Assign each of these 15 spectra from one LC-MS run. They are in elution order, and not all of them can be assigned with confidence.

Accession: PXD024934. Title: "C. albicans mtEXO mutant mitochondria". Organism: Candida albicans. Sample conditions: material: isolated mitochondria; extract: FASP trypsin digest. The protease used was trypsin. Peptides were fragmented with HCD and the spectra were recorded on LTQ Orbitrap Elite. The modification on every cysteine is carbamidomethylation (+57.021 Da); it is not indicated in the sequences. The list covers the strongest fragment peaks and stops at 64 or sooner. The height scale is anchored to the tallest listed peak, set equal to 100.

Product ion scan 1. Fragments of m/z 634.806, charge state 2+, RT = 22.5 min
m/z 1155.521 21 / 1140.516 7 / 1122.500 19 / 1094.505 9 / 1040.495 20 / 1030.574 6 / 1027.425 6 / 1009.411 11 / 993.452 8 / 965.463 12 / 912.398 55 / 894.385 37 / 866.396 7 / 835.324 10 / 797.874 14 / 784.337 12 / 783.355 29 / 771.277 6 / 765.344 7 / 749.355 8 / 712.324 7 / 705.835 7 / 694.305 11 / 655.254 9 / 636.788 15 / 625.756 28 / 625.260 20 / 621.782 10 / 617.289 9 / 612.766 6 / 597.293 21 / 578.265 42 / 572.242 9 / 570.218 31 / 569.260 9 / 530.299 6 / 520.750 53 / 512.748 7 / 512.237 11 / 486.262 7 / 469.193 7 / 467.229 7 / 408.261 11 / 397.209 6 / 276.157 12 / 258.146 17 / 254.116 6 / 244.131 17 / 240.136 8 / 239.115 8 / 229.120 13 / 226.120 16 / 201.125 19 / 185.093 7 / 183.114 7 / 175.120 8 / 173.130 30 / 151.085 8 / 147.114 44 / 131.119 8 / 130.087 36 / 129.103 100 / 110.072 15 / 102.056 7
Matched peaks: 102.056 = Imm-E | 129.103 = y1-18 | 130.087 = y1-17 | 147.114 = y1 | 201.125 = a2 | 229.120 = b2 | 244.131 = DK internal | 258.146 = y2-18 | 276.157 = y2 | 486.262 = b4 | 512.237 = y9-17^2+ | 520.750 = y9^2+ | 569.260 = y10-18^2+ | 578.265 = y10^2+ | 597.293 = y5 | 694.305 = y6-18 | 712.324 = y6 | 765.344 = y7-18 | 783.355 = y7 | 866.396 = a8 | 894.385 = b8 | 912.398 = y8 | 965.463 = a9 | 993.452 = b9 | 1040.495 = y9 | 1094.505 = a10 | 1122.500 = b10 | 1155.521 = y10
Match: IDKEADAEVEK, carrying a sodium ion in place of a proton (+21.982 Da) at an undetermined site
How sure: 0.90
From protein: V-type proton ATPase subunit G (VMA10, Q59U85)
Organism: Candida albicans

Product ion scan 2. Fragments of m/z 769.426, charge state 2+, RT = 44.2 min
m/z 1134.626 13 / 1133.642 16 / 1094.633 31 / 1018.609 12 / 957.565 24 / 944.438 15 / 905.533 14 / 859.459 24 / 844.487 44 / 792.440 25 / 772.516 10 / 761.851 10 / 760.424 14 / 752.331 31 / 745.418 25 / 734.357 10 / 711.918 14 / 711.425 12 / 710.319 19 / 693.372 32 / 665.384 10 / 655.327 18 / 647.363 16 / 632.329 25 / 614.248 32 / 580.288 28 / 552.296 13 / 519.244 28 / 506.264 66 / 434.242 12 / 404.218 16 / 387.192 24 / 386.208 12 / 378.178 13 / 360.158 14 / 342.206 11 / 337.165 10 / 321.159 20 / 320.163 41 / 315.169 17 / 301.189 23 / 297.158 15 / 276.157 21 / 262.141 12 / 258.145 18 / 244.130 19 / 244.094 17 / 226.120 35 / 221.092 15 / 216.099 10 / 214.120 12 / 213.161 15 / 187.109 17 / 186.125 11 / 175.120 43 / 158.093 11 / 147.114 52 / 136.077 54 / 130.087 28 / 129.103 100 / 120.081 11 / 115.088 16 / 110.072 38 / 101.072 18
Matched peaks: 101.072 = Imm-Q | 110.072 = Imm-H | 129.103 = y1-18 | 130.087 = y1-17 | 147.114 = y1 | 213.161 = IV internal | 216.099 = DQ-28 internal | 226.120 = b2-18 | 244.094 = DQ internal | 244.130 = b2 | 258.145 = y2-18 | 276.157 = y2 | 297.158 = b3-18 | 315.169 = b3 | 337.165 = AQH internal | 342.206 = ILD internal | 386.208 = y3-18 | 387.192 = y3-17 | 404.218 = y3 | 519.244 = y4 | 552.296 = a5 | 580.288 = b5 | 632.329 = y5 | 647.363 = y11^2+ | 693.372 = b6 | 711.425 = y12^2+ | 745.418 = y6 | 760.424 = parent-17^2+ | 792.440 = b7 | 844.487 = y7 | 905.533 = b8 | 957.565 = y8 | 1018.609 = b9 | 1094.633 = y9 | 1133.642 = b10
Match: DKAQHIVILDQEK isolated at M+1
How sure: 0.99
Monoisotopic mass: 1535.8308 Da
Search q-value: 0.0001
From protein: Small ribosomal subunit protein eS25 (RPS25B, A0A1D8PNQ6)
Organism: Candida albicans
Stretches of unproven order: none

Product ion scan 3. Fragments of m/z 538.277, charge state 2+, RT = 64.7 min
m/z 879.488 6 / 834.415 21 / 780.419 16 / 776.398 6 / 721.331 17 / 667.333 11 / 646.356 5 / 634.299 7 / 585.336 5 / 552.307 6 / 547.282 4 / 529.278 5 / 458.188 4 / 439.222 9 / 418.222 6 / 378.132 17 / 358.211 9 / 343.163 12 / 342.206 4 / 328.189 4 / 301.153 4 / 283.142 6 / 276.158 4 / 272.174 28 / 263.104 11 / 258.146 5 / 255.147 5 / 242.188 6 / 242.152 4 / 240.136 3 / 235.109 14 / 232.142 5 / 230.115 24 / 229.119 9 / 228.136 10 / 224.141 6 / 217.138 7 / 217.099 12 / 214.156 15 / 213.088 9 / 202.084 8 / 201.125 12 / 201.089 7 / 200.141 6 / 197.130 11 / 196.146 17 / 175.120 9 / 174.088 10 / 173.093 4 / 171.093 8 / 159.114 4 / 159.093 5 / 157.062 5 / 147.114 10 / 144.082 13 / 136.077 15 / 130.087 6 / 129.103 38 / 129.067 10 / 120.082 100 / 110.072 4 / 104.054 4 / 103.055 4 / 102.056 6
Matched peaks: 120.082 = Imm-F | 213.088 = y2-17 | 230.115 = y2 | 235.109 = a2 | 263.104 = b2 | 343.163 = DLN internal | 358.211 = y3 | 378.132 = b3 | 458.188 = DDLN internal | 585.336 = y5
Match: FDDLNLKPN
How sure: 0.60

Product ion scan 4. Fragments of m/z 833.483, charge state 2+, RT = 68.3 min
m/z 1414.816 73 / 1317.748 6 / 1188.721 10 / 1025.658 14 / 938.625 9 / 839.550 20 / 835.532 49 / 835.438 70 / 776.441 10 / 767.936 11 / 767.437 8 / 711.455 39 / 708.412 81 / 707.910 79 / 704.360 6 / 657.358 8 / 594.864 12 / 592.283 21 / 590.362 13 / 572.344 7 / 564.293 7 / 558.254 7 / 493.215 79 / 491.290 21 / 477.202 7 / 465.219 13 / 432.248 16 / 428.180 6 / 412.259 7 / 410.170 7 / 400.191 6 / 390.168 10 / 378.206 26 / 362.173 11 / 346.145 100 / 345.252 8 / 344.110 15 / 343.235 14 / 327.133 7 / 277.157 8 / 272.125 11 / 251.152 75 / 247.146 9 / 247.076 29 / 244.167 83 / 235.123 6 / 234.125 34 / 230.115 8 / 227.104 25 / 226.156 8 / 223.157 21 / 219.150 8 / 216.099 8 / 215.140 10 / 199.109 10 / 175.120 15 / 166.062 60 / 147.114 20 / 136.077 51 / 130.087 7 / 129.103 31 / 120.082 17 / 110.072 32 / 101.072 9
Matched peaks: 110.072 = Imm-H | 136.077 = Imm-Y | 175.120 = y1 | 223.157 = a2 | 251.152 = b2 | 390.168 = PEY internal | 412.259 = SVKP internal | 477.202 = PEYS internal | 594.864 = y10^2+ | 707.910 = y12^2+ | 708.412 = y12^2+ iso1 | 711.455 = y6 | 767.437 = y13-18^2+ | 767.936 = y13-18^2+ iso1 | 776.441 = y13^2+ | 839.550 = y7 | 938.625 = y8 | 1025.658 = y9 | 1188.721 = y10 | 1414.816 = y12
Match: IHPEYSVKPLLNVR isolated at M+1
How sure: 0.99
Monoisotopic mass: 1663.9410 Da
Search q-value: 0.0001
From protein: Vacuolar transporter chaperone (VTC3, A0A1D8PSJ6)
Organism: Candida albicans
Stretches of unproven order: P3-E4, P9-V13

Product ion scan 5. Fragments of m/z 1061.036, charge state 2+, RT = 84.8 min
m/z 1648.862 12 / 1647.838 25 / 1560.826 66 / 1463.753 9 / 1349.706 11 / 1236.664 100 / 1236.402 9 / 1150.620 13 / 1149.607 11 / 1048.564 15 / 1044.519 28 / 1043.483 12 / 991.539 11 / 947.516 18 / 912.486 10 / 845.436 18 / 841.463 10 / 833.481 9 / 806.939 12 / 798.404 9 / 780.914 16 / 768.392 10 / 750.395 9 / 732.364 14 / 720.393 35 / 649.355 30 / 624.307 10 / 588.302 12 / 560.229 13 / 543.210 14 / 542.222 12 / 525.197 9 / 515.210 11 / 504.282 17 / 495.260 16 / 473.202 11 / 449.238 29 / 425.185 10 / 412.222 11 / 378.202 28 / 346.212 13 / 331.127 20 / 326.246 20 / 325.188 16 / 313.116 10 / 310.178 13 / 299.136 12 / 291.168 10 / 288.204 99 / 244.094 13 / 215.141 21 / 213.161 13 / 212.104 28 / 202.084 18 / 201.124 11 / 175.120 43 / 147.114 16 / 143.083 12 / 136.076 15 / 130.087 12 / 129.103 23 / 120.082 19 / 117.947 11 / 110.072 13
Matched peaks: 129.103 = y1-18 | 130.087 = y1-17 | 143.083 = b2 | 147.114 = y1 | 201.124 = IS internal | 202.084 = SN internal | 212.104 = b3-18 | 244.094 = NE internal | 291.168 = y3 | 299.136 = SPN internal | 313.116 = SNE-18 internal | 325.188 = PNI internal | 331.127 = SNE internal | 378.202 = y4 | 412.222 = SPNI internal | 449.238 = y5 | 473.202 = b5 | 542.222 = b6-18 | 543.210 = b6-17 | 560.229 = b6 | 649.355 = y7 | 720.393 = y8 | 780.914 = y16^2+ | 833.481 = y9 | 947.516 = y10 | 1048.564 = y11 | 1149.607 = y12 | 1150.620 = y12 iso1 | 1236.664 = y13 | 1349.706 = y14 | 1463.753 = y15 | 1560.826 = y16 | 1647.838 = y17
Match: AASNESPNISTTNIASLASGSK isolated at M+1
How sure: 0.99
Monoisotopic mass: 2119.0393 Da
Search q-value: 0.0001
From protein: Serine/threonine-protein kinase TOR (TOR1, A0A1D8PHX3)
Organism: Candida albicans
Stretches of unproven order: S3-E5, S16-L17, G20-S21

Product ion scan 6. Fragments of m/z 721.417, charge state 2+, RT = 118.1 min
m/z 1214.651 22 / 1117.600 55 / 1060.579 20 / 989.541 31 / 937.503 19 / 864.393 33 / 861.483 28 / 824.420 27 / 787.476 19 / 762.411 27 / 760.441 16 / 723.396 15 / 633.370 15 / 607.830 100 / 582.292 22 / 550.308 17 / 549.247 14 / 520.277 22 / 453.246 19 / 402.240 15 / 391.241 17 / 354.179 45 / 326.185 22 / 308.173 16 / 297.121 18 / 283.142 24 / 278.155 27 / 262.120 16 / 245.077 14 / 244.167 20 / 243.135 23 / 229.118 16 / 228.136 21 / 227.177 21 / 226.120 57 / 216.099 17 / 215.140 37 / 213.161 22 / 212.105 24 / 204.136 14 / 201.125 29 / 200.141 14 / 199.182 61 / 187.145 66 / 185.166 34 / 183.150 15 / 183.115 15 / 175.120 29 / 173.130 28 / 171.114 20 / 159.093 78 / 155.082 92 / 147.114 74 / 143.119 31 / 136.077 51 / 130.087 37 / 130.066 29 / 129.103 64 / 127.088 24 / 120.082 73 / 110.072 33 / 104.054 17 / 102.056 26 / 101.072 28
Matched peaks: 102.056 = Imm-E | 104.054 = Imm-M | 129.103 = y1-18 | 130.087 = y1-17 | 147.114 = y1 | 199.182 = a2 | 226.120 = PGA internal | 227.177 = b2 | 228.136 = GAV internal | 278.155 = y2 | 283.142 = PGAG internal | 354.179 = PGAGA internal | 391.241 = y3 | 453.246 = PGAGAV internal | 607.830 = y12^2+ | 633.370 = y5 | 762.411 = y6 | 861.483 = y7 | 989.541 = y9 | 1060.579 = y10 | 1117.600 = y11 | 1214.651 = y12
Match: LLPGAGAVEIELMK isolated at M+1
How sure: 0.99
Monoisotopic mass: 1439.8058 Da
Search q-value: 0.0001
From protein: T-complex protein 1 subunit theta (CCT8, P47828)
Organism: Candida albicans
Stretches of unproven order: G6-A7, I10-E11

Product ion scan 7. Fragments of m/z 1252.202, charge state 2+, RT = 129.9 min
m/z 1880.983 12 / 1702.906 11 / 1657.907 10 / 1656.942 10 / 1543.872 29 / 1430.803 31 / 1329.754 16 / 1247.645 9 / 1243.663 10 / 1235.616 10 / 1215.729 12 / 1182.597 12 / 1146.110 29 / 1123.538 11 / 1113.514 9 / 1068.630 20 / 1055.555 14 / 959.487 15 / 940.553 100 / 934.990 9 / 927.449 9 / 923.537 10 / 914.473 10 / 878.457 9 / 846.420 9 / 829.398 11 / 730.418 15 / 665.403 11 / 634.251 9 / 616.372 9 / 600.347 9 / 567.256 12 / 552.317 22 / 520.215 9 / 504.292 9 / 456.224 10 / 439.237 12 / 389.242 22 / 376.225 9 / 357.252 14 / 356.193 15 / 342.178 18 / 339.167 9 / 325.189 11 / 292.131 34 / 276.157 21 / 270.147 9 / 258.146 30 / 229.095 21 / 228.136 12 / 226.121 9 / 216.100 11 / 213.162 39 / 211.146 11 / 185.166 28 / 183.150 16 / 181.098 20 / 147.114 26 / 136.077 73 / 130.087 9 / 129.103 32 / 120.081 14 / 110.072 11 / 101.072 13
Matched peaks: 101.072 = Imm-Q | 120.081 = Imm-F | 129.103 = y1-18 | 130.087 = y1-17 | 136.077 = Imm-Y | 147.114 = y1 | 183.150 = PI-28 internal | 185.166 = a2 | 211.146 = PI internal | 213.162 = b2 | 216.100 = TN internal | 228.136 = NL internal | 229.095 = NN internal | 258.146 = y2-18 | 276.157 = y2 | 292.131 = YQ internal | 325.189 = PIN internal | 342.178 = NNL internal | 376.225 = b3 | 389.242 = y3 | 456.224 = NNNL internal | 504.292 = b4 | 520.215 = YQNN internal | 552.317 = PINNL internal | 616.372 = y5 | 665.403 = PINNLI internal | 730.418 = y6 | 829.398 = b7-17 | 846.420 = b7 | 923.537 = y8-17 | 934.990 = b16-18^2+ | 940.553 = y8 | 959.487 = b8 | 1055.555 = b9-17 | 1068.630 = y9 | 1215.729 = y10 | 1329.754 = y11 | 1430.803 = y12 | 1543.872 = y13 | 1656.942 = y14
Match: LVYQNNNLLTNFKPINNLIEK isolated at M+1
How sure: 0.99
Monoisotopic mass: 2501.3642 Da
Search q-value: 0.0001
From protein: V-type proton ATPase subunit H (VMA13, A0A1D8PSX0)
Organism: Candida albicans
Stretches of unproven order: L1-V2, P14-I15, N17-L18

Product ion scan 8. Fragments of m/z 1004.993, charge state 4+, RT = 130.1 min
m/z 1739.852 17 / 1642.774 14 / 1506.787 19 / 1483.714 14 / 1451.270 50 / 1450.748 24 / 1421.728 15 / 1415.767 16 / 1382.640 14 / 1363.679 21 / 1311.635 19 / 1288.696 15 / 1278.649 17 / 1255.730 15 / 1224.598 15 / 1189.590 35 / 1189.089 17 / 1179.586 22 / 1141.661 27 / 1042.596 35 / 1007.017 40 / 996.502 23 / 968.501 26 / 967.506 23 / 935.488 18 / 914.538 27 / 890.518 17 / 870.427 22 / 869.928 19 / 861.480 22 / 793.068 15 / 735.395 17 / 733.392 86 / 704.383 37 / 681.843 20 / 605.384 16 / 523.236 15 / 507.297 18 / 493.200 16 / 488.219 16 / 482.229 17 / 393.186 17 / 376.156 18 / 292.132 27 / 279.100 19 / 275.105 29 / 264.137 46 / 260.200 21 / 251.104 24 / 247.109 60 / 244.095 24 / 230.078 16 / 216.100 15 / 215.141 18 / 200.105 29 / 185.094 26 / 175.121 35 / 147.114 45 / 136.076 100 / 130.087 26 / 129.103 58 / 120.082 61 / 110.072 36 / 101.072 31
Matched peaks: 101.072 = a1 | 110.072 = Imm-H | 120.082 = Imm-F | 129.103 = y1-18 | 130.087 = y1-17 | 136.076 = Imm-Y | 147.114 = y1 | 264.137 = a2 | 275.105 = b2-17 | 292.132 = b2 | 376.156 = b3-17 | 393.186 = b3 | 488.219 = PENF internal | 507.297 = y4 | 733.392 = y6 | 793.068 = y20^3+ | 861.480 = y7 | 967.506 = y25^3+ | 1189.089 = y20^2+ | 1189.590 = y20^2+ iso1 | 1288.696 = y11 | 1450.748 = y25^2+
Match: QYTTTN[Deamidated]DYQPSILIHQGLNDNFYADQLKPENFVK isolated at M+1
How sure: 0.25
Not ruled out: QYTTTNDYQPSILIHQGLNDN[Deamidated]FYADQLKPENFVK isolated at M+1 0.10; QYTTTNDYQPSILIHQGLN[Deamidated]DNFYADQLKPENFVK isolated at M+1 0.10; QYTTTNDYQ[Deamidated]PSILIHQGLNDNFYADQLKPENFVK isolated at M+1 0.05

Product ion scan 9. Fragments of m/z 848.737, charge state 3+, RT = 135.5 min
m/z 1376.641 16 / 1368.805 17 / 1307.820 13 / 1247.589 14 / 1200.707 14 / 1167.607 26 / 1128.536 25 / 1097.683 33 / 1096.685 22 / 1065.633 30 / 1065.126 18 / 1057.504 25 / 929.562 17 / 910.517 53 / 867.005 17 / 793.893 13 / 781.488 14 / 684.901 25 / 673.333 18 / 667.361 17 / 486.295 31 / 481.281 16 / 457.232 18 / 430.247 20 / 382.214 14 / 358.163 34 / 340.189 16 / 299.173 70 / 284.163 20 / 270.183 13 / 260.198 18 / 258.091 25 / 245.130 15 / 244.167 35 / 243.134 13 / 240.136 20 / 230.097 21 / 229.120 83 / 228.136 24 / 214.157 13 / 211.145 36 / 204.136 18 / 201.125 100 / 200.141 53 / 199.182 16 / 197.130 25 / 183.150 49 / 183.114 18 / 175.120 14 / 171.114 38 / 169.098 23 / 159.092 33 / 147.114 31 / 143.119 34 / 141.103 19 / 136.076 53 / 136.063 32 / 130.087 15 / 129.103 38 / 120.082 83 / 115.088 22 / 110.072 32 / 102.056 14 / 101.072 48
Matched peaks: 102.056 = Imm-E | 120.082 = Imm-F | 129.103 = y1-18 | 130.087 = y1-17 | 136.076 = Imm-Y | 147.114 = y1 | 159.092 = Imm-W | 201.125 = a2 | 229.120 = b2 | 244.167 = y2 | 382.214 = PGNI internal | 430.247 = y3 | 481.281 = PGNIV internal | 667.361 = PGNIVW internal | 910.517 = y8 | 1167.607 = y10
Match: VESPTYGMSYFNPCPGNIVWPK isolated at M+1
How sure: 0.90
Monoisotopic mass: 2542.1661 Da
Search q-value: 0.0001
From protein: Protein-serine/threonine kinase (PDK2, A0A1D8PTU9)
Organism: Candida albicans
Stretches of unproven order: V1-E2, S3-N12, P13-C14, P15-V19

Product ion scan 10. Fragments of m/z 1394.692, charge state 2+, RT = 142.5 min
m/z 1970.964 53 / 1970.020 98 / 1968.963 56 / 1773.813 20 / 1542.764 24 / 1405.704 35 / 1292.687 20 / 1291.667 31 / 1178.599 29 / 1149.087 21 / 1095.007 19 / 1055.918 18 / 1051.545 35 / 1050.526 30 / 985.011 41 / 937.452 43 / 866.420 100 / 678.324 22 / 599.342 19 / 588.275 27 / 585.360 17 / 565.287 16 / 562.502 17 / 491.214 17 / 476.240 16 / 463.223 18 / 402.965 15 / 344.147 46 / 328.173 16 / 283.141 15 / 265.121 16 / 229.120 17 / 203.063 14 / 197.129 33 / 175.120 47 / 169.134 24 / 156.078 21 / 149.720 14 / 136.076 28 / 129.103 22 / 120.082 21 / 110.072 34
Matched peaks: 110.072 = Imm-H | 120.082 = Imm-F | 169.134 = PV-28 internal | 175.120 = y1 | 197.129 = PV internal | 229.120 = b2 | 283.141 = PAN internal | 344.147 = b3 | 463.223 = a4 | 491.214 = b4 | 588.275 = b5 | 678.324 = PVETHN internal | 866.420 = y7 | 937.452 = y8 | 985.011 = y17^2+ | 1050.526 = y9 | 1178.599 = y10 | 1291.667 = y11 | 1405.704 = y12 | 1542.764 = y13 | 1968.963 = y17
Match: VEDFPVMPVETHNIQLAPANFFDR isolated at M+2
How sure: 0.99
Monoisotopic mass: 2785.3534 Da
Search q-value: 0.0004
From protein: Amine oxidase (AMO2, Q59KV5)
Organism: Candida albicans
Stretches of unproven order: V1-E2, V6-M7, P8-T11, P18-D23

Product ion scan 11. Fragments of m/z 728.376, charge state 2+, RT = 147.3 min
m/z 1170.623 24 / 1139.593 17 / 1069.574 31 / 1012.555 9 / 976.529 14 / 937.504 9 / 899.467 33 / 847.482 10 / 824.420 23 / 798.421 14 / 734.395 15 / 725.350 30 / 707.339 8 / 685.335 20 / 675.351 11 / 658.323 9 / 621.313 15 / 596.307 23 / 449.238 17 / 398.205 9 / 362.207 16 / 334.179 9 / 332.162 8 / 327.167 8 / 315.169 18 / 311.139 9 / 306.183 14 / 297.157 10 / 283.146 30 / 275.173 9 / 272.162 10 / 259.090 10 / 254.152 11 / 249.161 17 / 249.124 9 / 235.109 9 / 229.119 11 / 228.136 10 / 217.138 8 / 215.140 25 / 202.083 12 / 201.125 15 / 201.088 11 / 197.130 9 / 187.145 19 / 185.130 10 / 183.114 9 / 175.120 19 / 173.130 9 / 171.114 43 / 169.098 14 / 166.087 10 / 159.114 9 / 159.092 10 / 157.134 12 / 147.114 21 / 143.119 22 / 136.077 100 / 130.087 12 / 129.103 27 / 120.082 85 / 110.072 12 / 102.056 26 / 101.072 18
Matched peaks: 102.056 = Imm-E | 120.082 = Imm-F | 136.077 = Imm-Y | 175.120 = y1 | 202.083 = b2 | 297.157 = b3-18 | 315.169 = b3 | 621.313 = y5 | 734.395 = y6 | 847.482 = y7 | 976.529 = y8 | 1139.593 = y9
Match: NSLYELLANFNR isolated at M+2
How sure: 0.90
Monoisotopic mass: 1452.7361 Da
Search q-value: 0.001
From protein: Pyridoxal 5'-phosphate synthase (CAALFM_C502140CA, Q5AGF9)
Organism: Candida albicans
Stretches of unproven order: N1-S2, A8-N11

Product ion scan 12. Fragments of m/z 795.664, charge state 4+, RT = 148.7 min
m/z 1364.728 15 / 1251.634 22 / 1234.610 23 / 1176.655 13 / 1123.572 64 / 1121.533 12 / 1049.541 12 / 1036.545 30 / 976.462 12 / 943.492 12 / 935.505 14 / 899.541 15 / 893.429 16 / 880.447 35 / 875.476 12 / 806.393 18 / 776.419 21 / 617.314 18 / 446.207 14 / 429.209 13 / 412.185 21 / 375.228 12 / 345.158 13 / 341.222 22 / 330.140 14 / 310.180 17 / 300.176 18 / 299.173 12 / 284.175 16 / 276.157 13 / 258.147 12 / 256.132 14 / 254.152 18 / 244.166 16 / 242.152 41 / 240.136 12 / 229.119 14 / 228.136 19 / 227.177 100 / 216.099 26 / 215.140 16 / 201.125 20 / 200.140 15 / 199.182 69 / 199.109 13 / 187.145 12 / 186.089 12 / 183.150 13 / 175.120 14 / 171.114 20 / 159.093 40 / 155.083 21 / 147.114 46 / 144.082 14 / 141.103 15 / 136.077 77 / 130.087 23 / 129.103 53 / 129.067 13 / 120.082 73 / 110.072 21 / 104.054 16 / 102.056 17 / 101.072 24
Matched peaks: -
Match: no reliable match

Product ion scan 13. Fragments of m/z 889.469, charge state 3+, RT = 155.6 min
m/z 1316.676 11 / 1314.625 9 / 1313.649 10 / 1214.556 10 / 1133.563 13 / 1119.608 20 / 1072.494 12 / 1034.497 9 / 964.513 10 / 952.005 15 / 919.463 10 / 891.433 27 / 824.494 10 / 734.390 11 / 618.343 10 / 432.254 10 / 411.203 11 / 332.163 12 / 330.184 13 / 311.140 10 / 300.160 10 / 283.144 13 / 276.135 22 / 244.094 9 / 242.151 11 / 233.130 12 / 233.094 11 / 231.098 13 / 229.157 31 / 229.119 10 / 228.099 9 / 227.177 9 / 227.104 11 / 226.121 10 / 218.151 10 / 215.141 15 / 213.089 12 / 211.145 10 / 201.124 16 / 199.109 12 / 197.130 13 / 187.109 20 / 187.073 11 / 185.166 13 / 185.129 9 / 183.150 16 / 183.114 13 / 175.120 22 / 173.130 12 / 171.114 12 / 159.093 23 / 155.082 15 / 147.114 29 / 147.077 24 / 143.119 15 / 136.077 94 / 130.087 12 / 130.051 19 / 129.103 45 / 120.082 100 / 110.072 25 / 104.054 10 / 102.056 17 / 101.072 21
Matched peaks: 101.072 = a2 | 102.056 = Imm-E | 110.072 = Imm-H | 120.082 = Imm-F | 129.103 = y1-18 | 130.087 = y1-17 | 136.077 = Imm-Y | 147.114 = y1 | 229.157 = y2-17 | 276.135 = b3 | 824.494 = y8
Match: AGFYVPEPGYENLTFGVASIHIGVK isolated at M+1
How sure: 0.25
Not ruled out: AGFYVPEPGYEN[Deamidated]LTFGVASIHIGVK 0.10
Deamidation and a 13C precursor both add about 1 Da.

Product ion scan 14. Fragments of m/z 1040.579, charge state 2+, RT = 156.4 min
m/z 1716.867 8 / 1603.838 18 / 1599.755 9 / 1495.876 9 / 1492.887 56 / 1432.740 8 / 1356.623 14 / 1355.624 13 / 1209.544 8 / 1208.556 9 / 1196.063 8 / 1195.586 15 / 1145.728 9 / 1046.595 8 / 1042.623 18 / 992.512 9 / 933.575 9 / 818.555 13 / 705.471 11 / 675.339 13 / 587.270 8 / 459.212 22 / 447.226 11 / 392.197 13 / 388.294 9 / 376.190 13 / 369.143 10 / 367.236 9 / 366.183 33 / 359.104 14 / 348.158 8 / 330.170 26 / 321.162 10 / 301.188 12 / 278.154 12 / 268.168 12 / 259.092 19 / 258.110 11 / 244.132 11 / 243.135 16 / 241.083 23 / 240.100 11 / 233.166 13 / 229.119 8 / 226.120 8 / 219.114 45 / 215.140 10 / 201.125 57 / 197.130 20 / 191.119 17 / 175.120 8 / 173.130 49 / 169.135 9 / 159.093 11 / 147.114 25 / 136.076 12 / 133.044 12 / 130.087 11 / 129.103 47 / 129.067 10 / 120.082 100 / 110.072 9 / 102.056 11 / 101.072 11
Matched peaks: 101.072 = Imm-Q | 102.056 = Imm-E | 120.082 = Imm-F | 129.103 = y1-18 | 130.087 = y1-17 | 136.076 = Imm-Y | 147.114 = y1 | 173.130 = a2 | 201.125 = b2 | 330.170 = b3 | 348.158 = PSY internal | 376.190 = DIF internal | 388.294 = y3 | 447.226 = PSYV internal | 459.212 = b4 | 587.270 = b5 | 675.339 = PSYVID internal | 705.471 = y6 | 818.555 = y7 | 933.575 = y8 | 1145.728 = y10 | 1492.887 = y13
Match: SLEEQPSYVIDIFGILKK isolated at M+1
How sure: 0.99
Monoisotopic mass: 2078.1300 Da
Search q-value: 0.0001
From protein: Mim1p (MIM1, A0A1D8PSS3)
Organism: Candida albicans
Stretches of unproven order: S1-L2, P6-Y8, V9-I10, F13-I15, L16-K17

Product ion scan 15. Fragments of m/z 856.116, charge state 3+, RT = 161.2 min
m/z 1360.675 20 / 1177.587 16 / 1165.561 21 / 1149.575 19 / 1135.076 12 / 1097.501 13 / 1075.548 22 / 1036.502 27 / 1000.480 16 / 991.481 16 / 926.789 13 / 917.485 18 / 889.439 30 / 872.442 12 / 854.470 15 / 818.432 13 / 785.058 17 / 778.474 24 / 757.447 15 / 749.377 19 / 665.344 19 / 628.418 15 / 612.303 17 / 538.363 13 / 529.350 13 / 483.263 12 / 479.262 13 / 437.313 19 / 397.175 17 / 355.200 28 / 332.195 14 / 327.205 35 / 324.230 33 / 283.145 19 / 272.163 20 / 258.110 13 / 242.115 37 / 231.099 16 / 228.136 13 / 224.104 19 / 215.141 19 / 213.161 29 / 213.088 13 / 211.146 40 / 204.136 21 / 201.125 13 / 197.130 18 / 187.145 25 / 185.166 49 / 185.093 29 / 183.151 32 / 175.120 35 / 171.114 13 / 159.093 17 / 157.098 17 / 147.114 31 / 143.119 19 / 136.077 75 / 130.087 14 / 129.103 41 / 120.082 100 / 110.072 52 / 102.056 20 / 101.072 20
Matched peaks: 101.072 = Imm-Q | 102.056 = Imm-E | 110.072 = Imm-H | 120.082 = Imm-F | 129.103 = y1-18 | 130.087 = y1-17 | 147.114 = y1 | 159.093 = Imm-W | 185.166 = a2 | 204.136 = y2 | 213.161 = b2 | 224.104 = PSG-18 internal | 242.115 = PSG internal | 332.195 = y3 | 355.200 = LPSG internal | 479.262 = y4 | 483.263 = PSGIQ internal | 612.303 = PSGIQE internal | 665.344 = y5 | 889.439 = y7 | 991.481 = y17-17^2+ | 1036.502 = y8
Match: VLPSGIQEFGTSTVLFSHWFQGK isolated at M+1
How sure: 0.80
Not ruled out: VLPSGIQ[Deamidated]EFGTSTVLFSHWFQGK 0.10
Deamidation and a 13C precursor both add about 1 Da.
From protein: DUF4484 domain-containing protein (CAALFM_C300160CA, Q5A7K9)
Organism: Candida albicans